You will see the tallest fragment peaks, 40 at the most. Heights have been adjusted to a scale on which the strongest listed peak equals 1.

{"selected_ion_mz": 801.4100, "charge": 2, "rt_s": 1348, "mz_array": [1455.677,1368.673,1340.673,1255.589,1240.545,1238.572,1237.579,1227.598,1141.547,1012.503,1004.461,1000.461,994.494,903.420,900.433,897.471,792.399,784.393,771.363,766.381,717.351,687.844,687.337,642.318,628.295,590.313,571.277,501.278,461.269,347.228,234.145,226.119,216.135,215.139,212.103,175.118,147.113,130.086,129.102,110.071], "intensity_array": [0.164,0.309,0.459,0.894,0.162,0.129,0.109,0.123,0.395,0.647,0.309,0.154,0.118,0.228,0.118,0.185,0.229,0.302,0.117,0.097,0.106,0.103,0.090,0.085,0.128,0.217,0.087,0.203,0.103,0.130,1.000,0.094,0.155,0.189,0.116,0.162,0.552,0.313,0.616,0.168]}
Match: EIQRQELDENISK (99%)
Modifications: none
Chemical formula: C66H112N20O26
Error: -0.1 ppm
Backbone bonds with an ion: 7 of 12
Source protein: Probable helicase senataxin (SETX, Q7Z333)
Residues: 2106-2118
Stretches of unproven order: E1-E6
Interpreted peaks:
m/z 147.113: y1
m/z 234.145: y2
m/z 347.228: y3
m/z 461.269: y4
m/z 590.313: y5
m/z 784.393: b6
m/z 897.471: b7
m/z 1012.503: b8
m/z 1141.547: b9
m/z 571.277: b9(2+)
m/z 1255.589: b10
m/z 628.295: b10(2+)
m/z 1368.673: b11
m/z 129.102: y1-H2O
m/z 130.086: y1-NH3
m/z 216.135: y2-H2O
m/z 766.381: b6-H2O
m/z 994.494: b8-H2O
m/z 1237.579: b10-H2O
m/z 1238.572: b10-NH3
m/z 215.139: a2
m/z 1227.598: a10
m/z 1340.673: a11
m/z 792.399: p-H2O(2+)

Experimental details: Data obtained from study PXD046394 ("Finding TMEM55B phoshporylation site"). The sample derives from Homo sapiens. Recorded for this sample: strain: U2OS; material: cells; genotype: TMEM55B wild type-GFP expression (adenovirus); extract: GFP pull-down, gel band, chymotrypsin digest. Fragmentation was carried out by HCD, with Orbitrap Fusion Lumos as the instrument.